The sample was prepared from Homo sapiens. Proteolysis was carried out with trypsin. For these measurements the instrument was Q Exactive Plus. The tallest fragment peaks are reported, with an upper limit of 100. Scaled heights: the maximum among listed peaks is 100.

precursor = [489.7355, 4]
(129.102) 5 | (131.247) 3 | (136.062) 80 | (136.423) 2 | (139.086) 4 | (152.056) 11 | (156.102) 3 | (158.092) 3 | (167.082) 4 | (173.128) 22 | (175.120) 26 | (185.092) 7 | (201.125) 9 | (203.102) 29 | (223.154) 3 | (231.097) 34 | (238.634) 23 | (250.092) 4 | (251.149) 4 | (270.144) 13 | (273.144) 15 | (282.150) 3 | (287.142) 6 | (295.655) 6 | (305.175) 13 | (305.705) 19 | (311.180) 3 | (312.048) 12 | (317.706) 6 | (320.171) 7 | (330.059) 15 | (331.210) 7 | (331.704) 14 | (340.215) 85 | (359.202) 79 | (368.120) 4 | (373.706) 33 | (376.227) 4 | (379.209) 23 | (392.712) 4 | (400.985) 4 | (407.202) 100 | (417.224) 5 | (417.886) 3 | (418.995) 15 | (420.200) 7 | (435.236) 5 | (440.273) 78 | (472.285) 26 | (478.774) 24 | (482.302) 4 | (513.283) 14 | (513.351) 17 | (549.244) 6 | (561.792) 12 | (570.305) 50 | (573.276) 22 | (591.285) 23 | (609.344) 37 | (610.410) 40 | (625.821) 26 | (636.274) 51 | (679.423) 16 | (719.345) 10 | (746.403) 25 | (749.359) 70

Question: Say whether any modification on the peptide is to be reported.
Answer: Yes, as follows: phosphorylation on S8.

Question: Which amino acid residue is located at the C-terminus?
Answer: R, arginine.

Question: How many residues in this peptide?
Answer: The peptide has 16 residues.

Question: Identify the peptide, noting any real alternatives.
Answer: RYSPSQNS(ph)PIHHIPSR 0.99

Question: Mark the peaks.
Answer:
b3: 407.20
y3: 359.20
y10-H3PO4^2+: 570.31
y5: 609.34
y6^2+: 373.71
y1: 175.12
y4: 472.29
y6: 746.40
y8^2+: 478.77
b5: 591.29
a3: 379.21
b5-H2O: 573.28
y9-H3PO4^2+: 513.28
y5^2+: 305.18
b6: 719.35
b2: 320.17
b5-H2O^2+: 287.14
internal HIPS: 435.24
y1-NH3: 158.09

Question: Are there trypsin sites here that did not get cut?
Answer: 1, located after R1.

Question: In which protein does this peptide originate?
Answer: Bcl-2-associated transcription factor 1 (BCLAF1, Q9NYF8), residues 283 to 298.

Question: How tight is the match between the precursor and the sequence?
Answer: Calc. m/z 489.7364, error -1.7 ppm.